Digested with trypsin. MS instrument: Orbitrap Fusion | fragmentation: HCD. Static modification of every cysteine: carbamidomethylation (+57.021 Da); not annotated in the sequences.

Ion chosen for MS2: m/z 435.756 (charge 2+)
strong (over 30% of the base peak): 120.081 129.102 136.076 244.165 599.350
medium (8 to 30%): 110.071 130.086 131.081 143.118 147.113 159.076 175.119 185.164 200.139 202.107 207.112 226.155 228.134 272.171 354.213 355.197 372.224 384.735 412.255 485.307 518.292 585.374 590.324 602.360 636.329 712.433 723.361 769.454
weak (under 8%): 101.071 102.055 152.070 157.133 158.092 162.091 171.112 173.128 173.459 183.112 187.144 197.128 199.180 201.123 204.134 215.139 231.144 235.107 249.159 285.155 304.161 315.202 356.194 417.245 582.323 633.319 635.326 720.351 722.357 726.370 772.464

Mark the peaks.
147.113 (y1) | 244.165 (y2) | 372.224 (y3) | 485.307 (y4) | 599.350 (y5) | 712.433 (y6) | 769.454 (y7) | 159.076 (b2) | 129.102 (y1-H2O) | 130.086 (y1-NH3) | 226.155 (y2-H2O) | 354.213 (y3-H2O) | 355.197 (y3-NH3) | 582.323 (y5-NH3) | 131.081 (a2) | 285.155 (internal GIN) | 356.194 (internal NLQ) | 101.071 (Imm-Q)

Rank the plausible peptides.
TGINLQPK
Assignment confidence: 99%
Lower-ranked matches: none

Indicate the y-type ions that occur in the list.
y1, y2, y3, y4, y5, y6 and y7.

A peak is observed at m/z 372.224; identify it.
That peak, m/z 372.224, is y3: the last 3 residues (QPK), charge 1+.

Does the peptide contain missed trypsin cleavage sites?
None.